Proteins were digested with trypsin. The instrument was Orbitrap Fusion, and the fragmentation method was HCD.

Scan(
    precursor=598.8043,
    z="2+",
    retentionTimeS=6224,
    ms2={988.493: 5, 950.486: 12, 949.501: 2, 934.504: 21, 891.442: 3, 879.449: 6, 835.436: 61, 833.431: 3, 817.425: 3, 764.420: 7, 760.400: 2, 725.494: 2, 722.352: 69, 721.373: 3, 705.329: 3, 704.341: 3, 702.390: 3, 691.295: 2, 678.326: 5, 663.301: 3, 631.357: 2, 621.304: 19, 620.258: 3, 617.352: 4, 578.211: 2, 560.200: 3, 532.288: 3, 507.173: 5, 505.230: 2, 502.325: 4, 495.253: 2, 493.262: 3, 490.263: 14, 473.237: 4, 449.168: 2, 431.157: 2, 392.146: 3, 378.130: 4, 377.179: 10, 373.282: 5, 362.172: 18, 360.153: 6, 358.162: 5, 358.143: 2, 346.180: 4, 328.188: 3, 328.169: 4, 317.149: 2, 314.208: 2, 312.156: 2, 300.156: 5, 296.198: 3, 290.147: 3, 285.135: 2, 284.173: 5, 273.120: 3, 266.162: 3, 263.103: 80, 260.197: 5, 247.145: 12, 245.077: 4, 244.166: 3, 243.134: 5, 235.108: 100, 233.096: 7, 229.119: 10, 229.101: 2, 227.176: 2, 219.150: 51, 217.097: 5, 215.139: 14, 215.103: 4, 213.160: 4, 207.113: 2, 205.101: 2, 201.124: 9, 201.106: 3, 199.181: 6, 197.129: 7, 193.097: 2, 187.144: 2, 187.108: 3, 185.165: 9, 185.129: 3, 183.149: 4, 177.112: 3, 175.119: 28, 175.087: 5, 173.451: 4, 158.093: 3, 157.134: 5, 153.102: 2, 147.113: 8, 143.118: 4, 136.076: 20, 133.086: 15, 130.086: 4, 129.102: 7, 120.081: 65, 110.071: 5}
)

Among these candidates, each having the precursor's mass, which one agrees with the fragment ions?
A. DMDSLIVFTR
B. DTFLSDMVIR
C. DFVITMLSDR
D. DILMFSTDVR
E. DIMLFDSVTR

Candidate C: DFVITMLSDR. Count of matched b and y ions: 1 for A, 1 for B, 10 for C, 4 for D and 4 for E.

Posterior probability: 99%
Fragment annotation: 175.12 y1, 290.15 y2, 377.18 y3, 490.26 y4, 621.30 y5, 722.35 y6, 835.44 y7, 934.50 y8, 263.10 b2, 362.17 b3, 158.09 y1-NH3, 273.12 y2-NH3, 360.15 y3-NH3, 473.24 y4-NH3, 704.34 y6-H2O, 705.33 y6-NH3, 817.43 y7-H2O, 532.29 y9-H2O 2+, 235.11 a2, 185.17 int(VI-CO), 187.14 int(IT-CO), 197.13 int(IT-H2O), 201.12 int(LS), 205.10 int(TM-CO), 213.16 int(VI), 215.14 int(IT), 219.15 int(FV-CO), 233.10 int(TM), 247.15 int(FV), 296.20 int(VIT-H2O), 314.21 int(VIT), 328.17 int(ITM-H2O), 346.18 int(ITM), 120.08 imm. F
Likely interfering peptide: ELVDLAYPMEVTFHK [z=3] - 147.11 y1, 243.13 b2, 284.17 y2, 631.36 y5, 760.40 y6, 891.44 y7, 988.49 y8